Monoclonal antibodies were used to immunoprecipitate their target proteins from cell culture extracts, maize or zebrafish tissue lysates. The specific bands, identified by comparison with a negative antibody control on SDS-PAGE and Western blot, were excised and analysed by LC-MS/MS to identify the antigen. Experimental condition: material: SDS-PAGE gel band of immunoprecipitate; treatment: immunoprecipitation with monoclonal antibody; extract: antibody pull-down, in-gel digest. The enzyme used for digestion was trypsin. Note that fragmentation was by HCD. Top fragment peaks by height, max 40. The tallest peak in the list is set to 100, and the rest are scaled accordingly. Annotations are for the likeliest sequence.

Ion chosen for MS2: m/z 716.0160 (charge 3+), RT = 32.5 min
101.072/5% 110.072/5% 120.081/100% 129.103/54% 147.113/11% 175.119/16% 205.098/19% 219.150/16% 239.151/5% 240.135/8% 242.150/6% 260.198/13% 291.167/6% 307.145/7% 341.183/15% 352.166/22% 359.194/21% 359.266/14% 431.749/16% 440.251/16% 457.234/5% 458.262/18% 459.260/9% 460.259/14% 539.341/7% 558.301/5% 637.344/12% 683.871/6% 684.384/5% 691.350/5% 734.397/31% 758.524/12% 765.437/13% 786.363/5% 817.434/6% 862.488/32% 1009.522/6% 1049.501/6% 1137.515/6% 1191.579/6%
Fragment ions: y1 +K (147.113), y4 +HVR (539.341), y6 +PE (765.437), y7 +P (862.488), y7++ (431.749), y8 +M[+15.9949] (1009.522), y11++ +KED (691.350), b2 +FG (205.098), b3 +F (352.166), b10 (1137.515), y1-H2O (129.103), immonium Q (101.072), immonium H (110.072), immonium F (120.081)
ID: FGFVDAQKEDM[+15.9949]PPEHVRK [high]
Molecular formula: C95H144N26O29S
Monoisotopic mass: 2145.0313 Da
Cleavages seen: 8 of 17
Precursor neutral mass: 2145.026 Da
Order not fixed by the main ion series: F1-G2, V4-Q7, K8-D10, P13-E14, H15-R17